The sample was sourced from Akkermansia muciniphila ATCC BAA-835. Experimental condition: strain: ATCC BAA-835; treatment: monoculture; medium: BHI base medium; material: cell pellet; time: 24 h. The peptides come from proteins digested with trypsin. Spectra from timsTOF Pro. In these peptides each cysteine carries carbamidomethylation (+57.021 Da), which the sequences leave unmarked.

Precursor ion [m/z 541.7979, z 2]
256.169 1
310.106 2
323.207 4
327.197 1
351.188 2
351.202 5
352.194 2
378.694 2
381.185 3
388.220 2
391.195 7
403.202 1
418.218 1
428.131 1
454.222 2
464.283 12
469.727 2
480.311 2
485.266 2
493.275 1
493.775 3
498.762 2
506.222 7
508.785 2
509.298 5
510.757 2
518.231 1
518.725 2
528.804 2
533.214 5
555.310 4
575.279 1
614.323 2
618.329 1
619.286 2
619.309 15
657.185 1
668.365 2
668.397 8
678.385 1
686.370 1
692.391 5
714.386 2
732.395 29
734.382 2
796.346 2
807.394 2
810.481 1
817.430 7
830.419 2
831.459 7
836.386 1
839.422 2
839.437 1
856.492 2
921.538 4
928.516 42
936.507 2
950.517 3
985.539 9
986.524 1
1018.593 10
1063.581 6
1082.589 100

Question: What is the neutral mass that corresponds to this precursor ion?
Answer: The m/z less the proton mass (1.00728), all multiplied by 2, is 1081.581 Da.

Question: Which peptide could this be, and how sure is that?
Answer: {"PGPVLIDM[Oxidation]PK": "98%"}

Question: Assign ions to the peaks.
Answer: parent at 1082.589, y8 at 928.516, y6 at 732.395, y5 at 619.309, b5 at 464.283, y9 at 985.539, y6-CH4SO at 668.397, y7 at 831.459, y3 at 391.195, y4 at 506.222, b7 at 692.391, b4 at 351.202, a4 at 323.207, y9-CH4SO at 921.538, y5-CH4SO at 555.310, y6-H2O at 714.386, y9(2+) at 493.275, b8 at 839.437

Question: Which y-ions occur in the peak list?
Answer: y3, y4, y5, y6, y7, y8 and y9.

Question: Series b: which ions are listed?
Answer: b4, b5, b7 and b8.

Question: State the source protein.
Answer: Acetolactate synthase (Amuc_1650, B2UM25), residues 166 to 175.